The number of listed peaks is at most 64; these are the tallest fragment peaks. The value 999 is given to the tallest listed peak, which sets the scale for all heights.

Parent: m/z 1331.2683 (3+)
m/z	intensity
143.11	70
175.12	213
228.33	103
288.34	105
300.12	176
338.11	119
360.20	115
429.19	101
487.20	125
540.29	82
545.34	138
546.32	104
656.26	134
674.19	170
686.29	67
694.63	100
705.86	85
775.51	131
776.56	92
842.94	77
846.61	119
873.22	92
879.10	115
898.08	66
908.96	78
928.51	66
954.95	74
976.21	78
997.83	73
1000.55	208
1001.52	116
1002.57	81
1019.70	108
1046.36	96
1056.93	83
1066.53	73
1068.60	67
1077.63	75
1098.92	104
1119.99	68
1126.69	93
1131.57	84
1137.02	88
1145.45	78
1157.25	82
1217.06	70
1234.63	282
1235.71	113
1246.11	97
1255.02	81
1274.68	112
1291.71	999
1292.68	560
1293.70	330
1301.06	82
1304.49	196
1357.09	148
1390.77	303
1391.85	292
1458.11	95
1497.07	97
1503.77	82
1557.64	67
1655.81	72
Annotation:
175.12 y1 +R
288.34 y2 +I
545.34 y4 +QE
674.19 y5 +E
775.51 y6 +T
846.61 y7 +A
1234.63 y11
1291.71 y12 +G
1390.77 y13 +V
1503.77 y14 +L
1497.07 y29++
300.12 b3 +AVE
1000.55 b10
1557.64 b16
143.11 a2
1274.68 y12-NH3 or y37+++
1001.52 b10 13C
1235.71 y11 13C
1292.68 y12 13C
1391.85 y13 13C
Peptide matches:
- AVEVKEGATDPDSGSNPTDDGSIDMLVGGTDDATEQEIR (0.90)
Modified residues: none
Elemental formula: C161H259N45O71S
Precursor mass error: +1.8 ppm
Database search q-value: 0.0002
Residues whose order the peaks leave open: A1-E3, V4-D10, P11-N16, P17-M25, G29-D32, Q36-E37

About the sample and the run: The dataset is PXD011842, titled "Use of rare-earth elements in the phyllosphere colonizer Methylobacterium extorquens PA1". Species of origin: Methylorubrum extorquens PA1. Peptides were produced with trypsin as the protease. The spectra come from Orbitrap Fusion, and fragmentation was by HCD. MS2 resolution: low (0.5 m/z tolerance).